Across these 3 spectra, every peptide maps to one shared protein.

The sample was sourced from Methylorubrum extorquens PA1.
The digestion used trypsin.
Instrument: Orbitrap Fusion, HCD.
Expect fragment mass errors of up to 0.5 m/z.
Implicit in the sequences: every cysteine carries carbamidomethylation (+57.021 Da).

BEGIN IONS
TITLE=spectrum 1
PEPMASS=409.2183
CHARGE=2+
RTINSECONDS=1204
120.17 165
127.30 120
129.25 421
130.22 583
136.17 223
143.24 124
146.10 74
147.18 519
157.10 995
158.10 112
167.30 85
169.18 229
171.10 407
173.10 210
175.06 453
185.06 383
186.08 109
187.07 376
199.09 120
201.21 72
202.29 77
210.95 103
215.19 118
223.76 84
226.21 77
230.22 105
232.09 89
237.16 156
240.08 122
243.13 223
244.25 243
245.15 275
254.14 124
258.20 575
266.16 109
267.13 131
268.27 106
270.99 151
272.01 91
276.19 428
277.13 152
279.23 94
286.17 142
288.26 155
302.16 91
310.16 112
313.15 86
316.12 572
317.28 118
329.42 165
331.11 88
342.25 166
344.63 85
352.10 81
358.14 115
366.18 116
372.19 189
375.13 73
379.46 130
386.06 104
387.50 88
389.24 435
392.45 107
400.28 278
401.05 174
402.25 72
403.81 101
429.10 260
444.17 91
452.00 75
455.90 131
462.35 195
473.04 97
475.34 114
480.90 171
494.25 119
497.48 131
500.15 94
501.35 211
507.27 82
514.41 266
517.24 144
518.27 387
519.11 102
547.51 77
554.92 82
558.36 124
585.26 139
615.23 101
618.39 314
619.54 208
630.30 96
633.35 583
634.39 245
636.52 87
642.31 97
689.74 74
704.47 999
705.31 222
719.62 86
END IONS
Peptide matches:
* IADEIEK [0.99]
Labelled peaks: 704.47 = y6, 157.10 = a2, 633.35 = y5, 147.18 = y1, 389.24 = y3, 276.19 = y2, 518.27 = y4, 185.06 = b2, 400.28 = parent-H2O 2+, 634.39 = y5 isotope, 705.31 = y6 isotope, 372.19 = y3-NH3, 519.11 = y4 isotope

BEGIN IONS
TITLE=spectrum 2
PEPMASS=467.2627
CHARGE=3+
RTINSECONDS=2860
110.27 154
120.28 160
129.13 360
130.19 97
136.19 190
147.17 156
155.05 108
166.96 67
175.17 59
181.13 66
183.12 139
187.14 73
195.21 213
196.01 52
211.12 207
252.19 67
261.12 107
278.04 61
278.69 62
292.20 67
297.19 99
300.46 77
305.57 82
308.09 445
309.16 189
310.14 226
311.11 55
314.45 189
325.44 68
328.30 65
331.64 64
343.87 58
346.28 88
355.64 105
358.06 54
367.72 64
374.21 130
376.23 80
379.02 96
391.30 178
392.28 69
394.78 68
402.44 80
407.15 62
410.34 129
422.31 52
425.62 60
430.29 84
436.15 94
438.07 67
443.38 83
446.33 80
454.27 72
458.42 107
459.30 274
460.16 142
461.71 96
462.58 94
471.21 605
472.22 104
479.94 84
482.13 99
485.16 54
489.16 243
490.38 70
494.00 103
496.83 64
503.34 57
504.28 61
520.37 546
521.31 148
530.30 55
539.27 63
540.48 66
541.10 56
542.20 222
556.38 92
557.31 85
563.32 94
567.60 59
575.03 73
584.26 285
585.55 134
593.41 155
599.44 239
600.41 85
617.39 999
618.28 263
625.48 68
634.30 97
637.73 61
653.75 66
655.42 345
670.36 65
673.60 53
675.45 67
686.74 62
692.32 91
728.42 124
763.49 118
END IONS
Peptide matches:
* GHLYIAQPPLYK [0.99]
Labelled peaks: 617.39 = y5, 471.21 = b4, 520.37 = y4, 308.09 = b3, 129.13 = y1-H2O, 655.42 = b6, 584.26 = b5, 618.28 = y5 isotope, 310.14 = y2, 195.21 = b2, 136.19 = imm Y, 147.17 = y1, 521.31 = y4 isotope, 472.22 = b4 isotope, 556.38 = a5, 292.20 = y2-H2O, 328.30 = b6 2+, 503.34 = y4-NH3

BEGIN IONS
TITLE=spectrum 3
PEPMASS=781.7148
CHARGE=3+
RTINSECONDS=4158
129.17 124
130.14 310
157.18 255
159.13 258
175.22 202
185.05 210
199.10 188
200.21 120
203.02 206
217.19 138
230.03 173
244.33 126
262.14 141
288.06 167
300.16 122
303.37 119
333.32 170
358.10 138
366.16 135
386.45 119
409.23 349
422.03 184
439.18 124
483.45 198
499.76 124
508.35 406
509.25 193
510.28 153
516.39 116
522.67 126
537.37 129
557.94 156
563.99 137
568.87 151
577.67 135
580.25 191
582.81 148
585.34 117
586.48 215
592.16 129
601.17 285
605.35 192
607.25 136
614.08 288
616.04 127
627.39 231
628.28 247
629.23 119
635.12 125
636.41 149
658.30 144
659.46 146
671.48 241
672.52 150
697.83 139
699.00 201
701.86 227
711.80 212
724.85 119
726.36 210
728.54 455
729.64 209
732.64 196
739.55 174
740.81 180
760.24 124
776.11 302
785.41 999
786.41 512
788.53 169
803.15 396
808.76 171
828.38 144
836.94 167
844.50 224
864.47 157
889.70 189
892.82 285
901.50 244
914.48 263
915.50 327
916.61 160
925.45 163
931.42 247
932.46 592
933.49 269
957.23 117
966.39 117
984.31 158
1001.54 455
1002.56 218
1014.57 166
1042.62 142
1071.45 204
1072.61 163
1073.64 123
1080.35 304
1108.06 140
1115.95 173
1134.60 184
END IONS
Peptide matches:
* IADEIEKGWTGAASEGGYVFSR [0.99]
Labelled peaks: 785.41 = y7, 786.41 = y7 isotope, 1001.54 = y9, 728.54 = y6, 508.35 = y4, 409.23 = y3, 1080.35 = y20 2+, 776.11 = parent-H2O 3+, 914.48 = y8, 159.13 = imm W, 157.18 = a2 or y1-H2O, 901.50 = y17 2+, 671.48 = y5 or b6, 1002.56 = y9 isotope, 729.64 = y6 isotope, 175.22 = y1, 836.94 = y16 2+ or b17 2+, 1072.61 = y10, 636.41 = b12 2+, 1042.62 = b9, 262.14 = y2, 1073.64 = y10 isotope, 300.16 = b3

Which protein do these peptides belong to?
DNA gyrase subunit B (gyrB, A0A2N9ARK0).

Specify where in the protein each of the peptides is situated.
GHLYIAQPPLYK (542-553), IADEIEK (656-662), IADEIEKGWTGAASEGGYVFSR (656-677).

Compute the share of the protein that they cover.
4% coverage, from 34 of 815 residues.